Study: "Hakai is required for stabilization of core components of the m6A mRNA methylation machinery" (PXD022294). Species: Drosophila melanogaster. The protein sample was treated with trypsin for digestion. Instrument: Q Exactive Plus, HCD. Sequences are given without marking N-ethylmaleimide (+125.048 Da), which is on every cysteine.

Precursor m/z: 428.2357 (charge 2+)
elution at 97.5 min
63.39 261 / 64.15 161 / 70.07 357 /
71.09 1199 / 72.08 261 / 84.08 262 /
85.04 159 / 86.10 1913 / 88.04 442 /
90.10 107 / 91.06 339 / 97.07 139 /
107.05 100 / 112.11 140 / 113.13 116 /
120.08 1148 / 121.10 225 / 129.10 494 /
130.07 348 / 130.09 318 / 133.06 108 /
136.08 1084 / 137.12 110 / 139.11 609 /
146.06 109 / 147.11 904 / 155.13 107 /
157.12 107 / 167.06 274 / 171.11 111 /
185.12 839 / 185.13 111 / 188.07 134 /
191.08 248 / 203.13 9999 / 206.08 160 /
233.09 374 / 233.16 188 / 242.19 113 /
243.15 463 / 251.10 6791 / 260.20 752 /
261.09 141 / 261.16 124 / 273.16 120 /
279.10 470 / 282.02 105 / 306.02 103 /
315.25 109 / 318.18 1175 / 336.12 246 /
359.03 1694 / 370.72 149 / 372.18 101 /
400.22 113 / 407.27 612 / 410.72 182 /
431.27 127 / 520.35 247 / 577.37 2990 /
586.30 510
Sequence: DYGLFLK
Match confidence: very high, 99%
Calculated mass: 854.4538 Da | Error: +3.6 ppm | Cleavages seen: 6 of 6 | Protein's organism: Drosophila melanogaster | Measured neutral mass: 854.457 Da | Order taken from the database: none
Assigned peaks:
147.11  y(1)
260.20  y(2)
407.27  y(3)
520.35  y(4)
577.37  y(5)
370.72  y(6)^2
279.10  b(2)
336.12  b(3)
129.10  y(1)-H2O
130.09  y(1)-NH3
242.19  y(2)-H2O
261.09  b(2)-H2O
88.04  a(1)
251.10  a(2)
171.11  int. GL
233.16  int. LF-CO
261.16  int. LF
318.18  int. GLF
431.27  int. GLFL
84.08  imm. K-NH3
86.10  imm. L/I
120.08  imm. F
136.08  imm. Y